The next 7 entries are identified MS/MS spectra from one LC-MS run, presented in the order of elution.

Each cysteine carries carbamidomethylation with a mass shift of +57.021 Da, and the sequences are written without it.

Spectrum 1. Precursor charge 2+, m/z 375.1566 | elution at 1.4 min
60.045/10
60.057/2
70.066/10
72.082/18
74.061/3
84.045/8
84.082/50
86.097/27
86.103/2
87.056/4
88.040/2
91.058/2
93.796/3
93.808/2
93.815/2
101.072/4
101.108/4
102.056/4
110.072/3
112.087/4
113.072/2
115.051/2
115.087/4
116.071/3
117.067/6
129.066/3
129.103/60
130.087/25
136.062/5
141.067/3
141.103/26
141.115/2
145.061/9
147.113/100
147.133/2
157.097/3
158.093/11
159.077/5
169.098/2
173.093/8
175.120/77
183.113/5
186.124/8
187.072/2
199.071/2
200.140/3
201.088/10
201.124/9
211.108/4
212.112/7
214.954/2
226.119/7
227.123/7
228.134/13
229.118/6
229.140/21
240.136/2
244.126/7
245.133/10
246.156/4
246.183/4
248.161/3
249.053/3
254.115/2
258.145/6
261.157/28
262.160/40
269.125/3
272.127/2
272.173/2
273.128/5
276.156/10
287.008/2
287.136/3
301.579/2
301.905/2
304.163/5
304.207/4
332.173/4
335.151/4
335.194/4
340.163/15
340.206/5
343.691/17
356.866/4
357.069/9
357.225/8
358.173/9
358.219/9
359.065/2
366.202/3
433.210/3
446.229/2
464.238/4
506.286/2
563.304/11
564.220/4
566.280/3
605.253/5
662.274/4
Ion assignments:
175.120  y_1
304.163  y_2
433.210  y_3
605.253  y_5
662.274  y_6
145.061  b_2
158.093  y_1-17
287.136  y_2-17
60.045  a_1
117.067  a_2
84.045  imm(E-18)
88.040  imm(D)
102.056  imm(E)
112.087  imm(R-17)
Potential peptides:
1) SGGDEER | 0.90
Bonds covered: 5 of 6 | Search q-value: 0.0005 | From protein: Pseudouridylate synthase 1 homolog (PUS1, Q9Y606) | Location: 71-77

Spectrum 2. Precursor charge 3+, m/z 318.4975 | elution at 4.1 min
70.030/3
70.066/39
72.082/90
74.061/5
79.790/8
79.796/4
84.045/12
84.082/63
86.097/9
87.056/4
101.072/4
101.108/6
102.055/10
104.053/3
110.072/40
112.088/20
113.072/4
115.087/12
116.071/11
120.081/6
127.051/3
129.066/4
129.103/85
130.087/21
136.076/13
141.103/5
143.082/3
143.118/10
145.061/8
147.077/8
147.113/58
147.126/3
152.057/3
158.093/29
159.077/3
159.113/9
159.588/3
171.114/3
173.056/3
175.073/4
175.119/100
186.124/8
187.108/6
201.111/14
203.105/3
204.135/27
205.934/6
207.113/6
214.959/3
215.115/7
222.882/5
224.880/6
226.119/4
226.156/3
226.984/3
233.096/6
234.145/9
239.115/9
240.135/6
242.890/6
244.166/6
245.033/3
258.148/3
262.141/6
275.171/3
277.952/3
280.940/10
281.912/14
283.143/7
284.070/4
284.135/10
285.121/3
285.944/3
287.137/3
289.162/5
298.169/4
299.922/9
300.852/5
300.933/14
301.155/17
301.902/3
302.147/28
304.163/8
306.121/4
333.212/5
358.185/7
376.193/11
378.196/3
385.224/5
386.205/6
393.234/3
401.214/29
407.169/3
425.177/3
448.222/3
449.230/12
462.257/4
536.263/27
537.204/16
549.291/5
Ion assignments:
175.119  y_1
304.163  y_2
401.214  y_3
201.111  y_3(2+)
239.115  b_2
425.177  b_4
158.093  y_1-17
287.137  y_2-17
407.169  b_4-18
70.066  imm(P)
74.061  imm(T)
84.045  imm(E-18)
84.082  imm(K-17)
101.108  imm(K)
102.055  imm(E)
110.072  imm(H)
112.088  imm(R-17)
Potential peptides:
1) HTEGKPER | 0.90
Bonds covered: 5 of 7 | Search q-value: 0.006 | From protein: PIN2/TERF1-interacting telomerase inhibitor 1 (PINX1, Q96BK5) | Location: 235-242

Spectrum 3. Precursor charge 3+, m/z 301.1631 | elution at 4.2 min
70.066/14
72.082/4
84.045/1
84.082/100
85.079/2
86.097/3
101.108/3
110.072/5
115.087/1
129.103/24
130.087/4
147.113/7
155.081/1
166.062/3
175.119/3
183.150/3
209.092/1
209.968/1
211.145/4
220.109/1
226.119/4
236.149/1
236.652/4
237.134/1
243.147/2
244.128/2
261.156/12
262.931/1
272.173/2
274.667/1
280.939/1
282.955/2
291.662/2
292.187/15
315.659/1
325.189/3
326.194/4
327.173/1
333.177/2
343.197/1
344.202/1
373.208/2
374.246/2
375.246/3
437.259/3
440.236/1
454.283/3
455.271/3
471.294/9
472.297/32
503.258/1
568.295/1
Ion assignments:
175.119  y_1
440.236  y_3
568.295  y_4
333.177  y_5(2+)
237.134  b_2
70.066  imm(P)
72.082  imm(V)
84.045  imm(Q-17)
110.072  imm(H)
Potential peptides:
1) VHPQQHR | 0.90
Bonds covered: 4 of 6 | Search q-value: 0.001 | From protein: Isoform 4 of E3 ubiquitin-protein ligase NEDD4 (NEDD4, P46934-4) | Location: 80-86

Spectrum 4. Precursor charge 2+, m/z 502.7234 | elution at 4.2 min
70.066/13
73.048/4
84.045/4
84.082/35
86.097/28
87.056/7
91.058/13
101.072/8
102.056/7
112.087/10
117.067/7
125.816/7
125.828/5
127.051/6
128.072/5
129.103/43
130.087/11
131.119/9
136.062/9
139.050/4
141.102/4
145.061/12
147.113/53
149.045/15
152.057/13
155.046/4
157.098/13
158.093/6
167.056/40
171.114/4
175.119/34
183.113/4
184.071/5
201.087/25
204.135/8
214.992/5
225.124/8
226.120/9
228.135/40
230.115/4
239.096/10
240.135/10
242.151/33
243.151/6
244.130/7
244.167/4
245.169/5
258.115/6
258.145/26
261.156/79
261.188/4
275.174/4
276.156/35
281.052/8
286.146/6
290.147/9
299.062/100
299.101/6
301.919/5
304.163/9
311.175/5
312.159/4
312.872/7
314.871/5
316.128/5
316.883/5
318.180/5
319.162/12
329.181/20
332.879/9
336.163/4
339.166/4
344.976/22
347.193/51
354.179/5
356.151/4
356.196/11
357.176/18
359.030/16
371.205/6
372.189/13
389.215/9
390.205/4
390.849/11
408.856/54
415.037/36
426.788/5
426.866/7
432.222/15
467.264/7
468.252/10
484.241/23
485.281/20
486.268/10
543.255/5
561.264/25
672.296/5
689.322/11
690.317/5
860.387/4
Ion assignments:
175.119  y_1
304.163  y_2
432.222  y_3
561.264  y_4
689.322  y_5
860.387  y_7
145.061  b_2
316.128  b_4
158.093  y_1-17
543.255  y_4-18
672.296  y_5-17
336.163  y_5-18(2+)
127.051  b_2-18
184.071  b_3-18
299.101  b_4-17
117.067  a_2
84.045  imm(E-18)
87.056  imm(N)
101.072  imm(Q)
102.056  imm(E)
112.087  imm(R-17)
Potential peptides:
1) GSGNQEQER | 0.90
Bonds covered: 6 of 8 | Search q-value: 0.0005 | From protein: Androgen-induced gene 1 protein (AIG1, Q9NVV5) | Location: 69-77

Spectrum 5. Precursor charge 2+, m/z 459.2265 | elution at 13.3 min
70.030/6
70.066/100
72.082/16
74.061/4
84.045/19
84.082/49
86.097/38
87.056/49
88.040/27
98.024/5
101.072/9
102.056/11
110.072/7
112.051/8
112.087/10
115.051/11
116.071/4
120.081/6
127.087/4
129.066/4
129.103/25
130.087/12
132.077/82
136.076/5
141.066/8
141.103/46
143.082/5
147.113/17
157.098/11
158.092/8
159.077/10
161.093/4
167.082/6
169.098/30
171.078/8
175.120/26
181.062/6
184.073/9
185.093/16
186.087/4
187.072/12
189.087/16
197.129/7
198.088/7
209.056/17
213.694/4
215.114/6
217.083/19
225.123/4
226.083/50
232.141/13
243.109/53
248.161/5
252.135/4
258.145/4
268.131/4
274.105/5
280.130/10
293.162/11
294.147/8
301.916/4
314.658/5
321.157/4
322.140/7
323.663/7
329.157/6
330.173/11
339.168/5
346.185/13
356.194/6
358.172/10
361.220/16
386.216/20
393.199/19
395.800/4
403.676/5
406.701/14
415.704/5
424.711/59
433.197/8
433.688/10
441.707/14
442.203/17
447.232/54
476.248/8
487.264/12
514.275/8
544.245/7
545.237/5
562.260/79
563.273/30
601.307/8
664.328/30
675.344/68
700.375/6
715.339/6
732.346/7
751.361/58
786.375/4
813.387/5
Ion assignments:
175.120  y_1
232.141  y_2
346.185  y_3
447.232  y_4
562.260  y_5
675.344  y_6
243.109  b_2
356.194  b_3
158.092  y_1-17
329.157  y_3-17
544.245  y_5-18
545.237  y_5-17
786.375  y_7-17
393.199  y_7-18(2+)
226.083  b_2-17
339.168  b_3-17
87.056  a_1
215.114  a_2
74.061  imm(T)
84.045  imm(Q-17)
86.097  imm(L/I)
88.040  imm(D)
101.072  imm(Q)
112.087  imm(R-17)
Potential peptides:
1) NQLDTNGR | 0.99
Bonds covered: 6 of 7 | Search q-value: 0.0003 | From protein: Pericentriolar material 1 protein (PCM1, Q15154) | Location: 1242-1249

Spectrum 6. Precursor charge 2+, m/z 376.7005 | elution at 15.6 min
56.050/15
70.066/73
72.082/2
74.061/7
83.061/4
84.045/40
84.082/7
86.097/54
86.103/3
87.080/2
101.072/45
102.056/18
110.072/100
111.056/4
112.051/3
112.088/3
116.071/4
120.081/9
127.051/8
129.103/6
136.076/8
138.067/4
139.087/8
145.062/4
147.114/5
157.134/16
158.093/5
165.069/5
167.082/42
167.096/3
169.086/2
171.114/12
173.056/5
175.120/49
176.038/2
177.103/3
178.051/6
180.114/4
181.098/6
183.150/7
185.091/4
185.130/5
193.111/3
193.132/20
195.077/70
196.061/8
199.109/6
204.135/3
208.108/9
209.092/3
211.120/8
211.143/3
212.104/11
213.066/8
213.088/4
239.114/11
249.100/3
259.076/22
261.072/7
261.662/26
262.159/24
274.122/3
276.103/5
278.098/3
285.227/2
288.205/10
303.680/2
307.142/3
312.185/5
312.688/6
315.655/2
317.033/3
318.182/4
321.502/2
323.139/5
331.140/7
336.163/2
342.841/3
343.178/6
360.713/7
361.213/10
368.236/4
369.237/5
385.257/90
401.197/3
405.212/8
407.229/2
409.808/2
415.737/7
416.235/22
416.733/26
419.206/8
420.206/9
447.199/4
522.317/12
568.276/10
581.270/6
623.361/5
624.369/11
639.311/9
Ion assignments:
147.114  y_1
204.135  y_2
318.182  y_3
405.212  y_4
568.276  y_5
639.311  y_6
185.130  b_2
129.103  y_1-18
157.134  a_2
84.082  imm(K-17)
86.097  imm(L/I)
136.076  imm(Y)
Potential peptides:
1) LAYSNGK | 0.90
Bonds covered: 6 of 6 | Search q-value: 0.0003 | From protein: Exportin-1 (XPO1, O14980) | Location: 306-312

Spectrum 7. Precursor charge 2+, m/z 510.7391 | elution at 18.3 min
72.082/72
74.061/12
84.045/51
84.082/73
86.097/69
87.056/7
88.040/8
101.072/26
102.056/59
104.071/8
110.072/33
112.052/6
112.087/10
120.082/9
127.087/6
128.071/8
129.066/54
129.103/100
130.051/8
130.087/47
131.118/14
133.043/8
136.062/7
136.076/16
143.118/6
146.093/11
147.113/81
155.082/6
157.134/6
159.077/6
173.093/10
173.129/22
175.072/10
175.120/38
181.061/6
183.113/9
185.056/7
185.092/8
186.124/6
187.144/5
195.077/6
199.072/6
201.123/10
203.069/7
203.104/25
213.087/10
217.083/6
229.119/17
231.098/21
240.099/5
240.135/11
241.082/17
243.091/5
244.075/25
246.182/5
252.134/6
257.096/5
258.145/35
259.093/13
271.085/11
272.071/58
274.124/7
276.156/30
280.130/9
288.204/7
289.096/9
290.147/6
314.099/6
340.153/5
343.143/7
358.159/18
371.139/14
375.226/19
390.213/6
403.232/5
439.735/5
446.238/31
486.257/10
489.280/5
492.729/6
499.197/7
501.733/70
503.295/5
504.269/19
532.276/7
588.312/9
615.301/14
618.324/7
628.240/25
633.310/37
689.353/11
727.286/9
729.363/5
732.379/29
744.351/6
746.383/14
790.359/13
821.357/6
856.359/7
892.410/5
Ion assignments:
147.113  y_1
276.156  y_2
375.226  y_3
504.269  y_4
633.310  y_5
732.379  y_6
892.410  y_7
289.096  b_2
129.103  y_1-18
130.087  y_1-17
258.145  y_2-18
486.257  y_4-18
615.301  y_5-18
271.085  b_2-18
272.071  b_2-17
371.139  b_3-17
499.197  b_4-18
628.240  b_5-18
856.359  b_7-18
101.072  a_1
501.733  precursor-18(2+)
340.153  int(VEE-18)
358.159  int(VEE)
72.082  imm(V)
84.045  imm(E-18)
84.082  imm(K-17)
102.056  imm(E)
133.043  imm(C(cam))
Potential peptides:
1) QCVEEVEK | 0.99
Bonds covered: 7 of 7 | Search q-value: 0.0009 | From protein: Active breakpoint cluster region-related protein (ABR, Q12979) | Location: 666-673

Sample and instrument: Species: Homo sapiens. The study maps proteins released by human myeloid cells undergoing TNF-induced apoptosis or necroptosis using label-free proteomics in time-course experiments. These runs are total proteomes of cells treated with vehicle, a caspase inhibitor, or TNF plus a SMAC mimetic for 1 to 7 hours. The sample: time: 7 h; method: label-free. The peptides come from proteins digested with trypsin. Fragmented using HCD.